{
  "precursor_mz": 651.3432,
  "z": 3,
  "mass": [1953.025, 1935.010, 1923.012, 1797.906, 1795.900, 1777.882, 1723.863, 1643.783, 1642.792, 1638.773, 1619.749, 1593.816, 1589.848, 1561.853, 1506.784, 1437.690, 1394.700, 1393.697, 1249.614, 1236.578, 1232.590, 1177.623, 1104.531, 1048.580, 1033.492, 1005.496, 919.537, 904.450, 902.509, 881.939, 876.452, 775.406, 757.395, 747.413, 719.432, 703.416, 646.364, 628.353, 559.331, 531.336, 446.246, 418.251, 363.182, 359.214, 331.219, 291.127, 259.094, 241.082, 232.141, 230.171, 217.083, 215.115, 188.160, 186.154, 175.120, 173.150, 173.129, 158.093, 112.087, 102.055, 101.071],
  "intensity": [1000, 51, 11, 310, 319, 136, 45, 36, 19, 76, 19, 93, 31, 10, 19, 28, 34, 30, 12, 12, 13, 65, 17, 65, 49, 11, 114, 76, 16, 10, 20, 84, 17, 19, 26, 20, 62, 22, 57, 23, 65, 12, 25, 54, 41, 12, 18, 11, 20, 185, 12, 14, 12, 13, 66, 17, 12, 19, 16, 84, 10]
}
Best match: (tmt)-ESLSEEEAQK(tmt)MGR (prob. 99%)
Molecular formula: C75[13C]8H140N20[15N]2O29S | Precursor error: -0.4 ppm | Matched intensity: 42% | Backbone bonds with an ion: 12 of 12 | Taxon: Homo sapiens | Precursor neutral mass: 1951.008 Da | Residues the ladder does not order: none
Assignments:
mz,ion
101.071,immonium Q
102.055,immonium E
112.087,immonium R-NH3
158.093,y1-NH3
175.120,y1
215.115,y2-NH3
230.171,cleaved tag
232.141,y2
331.219,a1
359.214,b1
363.182,y3
418.251,a2
446.246,b2
531.336,a3
559.331,b3
628.353,b4-H2O
646.364,b4
703.416,y4-NH3
747.413,a5
757.395,b5-H2O
775.406,b5
876.452,a6
902.509,y6-NH3
904.450,b6
919.537,y6
1005.496,a7
1033.492,b7
1048.580,y7
1104.531,b8
1177.623,y8
1232.590,b9
1393.697,y10
1394.700,y10 isotope
1506.784,y11
1561.853,a10
1589.848,b10
1593.816,y12

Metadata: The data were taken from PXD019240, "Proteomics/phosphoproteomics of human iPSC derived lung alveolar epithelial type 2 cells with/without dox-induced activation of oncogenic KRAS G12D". The sample derives from Homo sapiens. Peptides were generated by digestion with trypsin. MS instrument: Q Exactive HF-X. Processing: isotope clusters collapsed and converted to charge 1; other peaks left as measured.